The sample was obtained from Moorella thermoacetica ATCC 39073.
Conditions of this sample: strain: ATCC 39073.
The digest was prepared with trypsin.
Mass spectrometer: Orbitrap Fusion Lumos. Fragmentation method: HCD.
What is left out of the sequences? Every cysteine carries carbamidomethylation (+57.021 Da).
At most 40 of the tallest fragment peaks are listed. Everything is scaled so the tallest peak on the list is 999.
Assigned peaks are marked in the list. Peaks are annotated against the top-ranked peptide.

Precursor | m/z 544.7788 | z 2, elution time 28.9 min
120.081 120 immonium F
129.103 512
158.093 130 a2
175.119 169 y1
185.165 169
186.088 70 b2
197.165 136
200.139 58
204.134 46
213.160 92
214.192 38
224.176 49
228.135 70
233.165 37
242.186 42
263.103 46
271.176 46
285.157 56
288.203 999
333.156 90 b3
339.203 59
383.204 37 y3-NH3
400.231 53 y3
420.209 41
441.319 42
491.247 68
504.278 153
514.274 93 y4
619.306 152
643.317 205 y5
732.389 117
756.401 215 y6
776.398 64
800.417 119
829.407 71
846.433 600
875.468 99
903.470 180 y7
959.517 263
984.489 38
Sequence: NAFIENPQR 99%
Chemical formula: C47H73N15O15; Calculated mass: 1087.5411 Da; Precursor error: +1.8 ppm; Bond coverage: 6 of 8; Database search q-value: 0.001; Observed mass: 1087.543 Da; Residues whose order the peaks leave open: N1-A2, P7-Q8
Likely also present: KINIDTDIR, charge 2, m/z 544.31; its peaks: b2 242.186, y2 288.203, y4 504.278, y5 619.306, y6 732.389, b7 800.417, y7 846.433, y8 959.517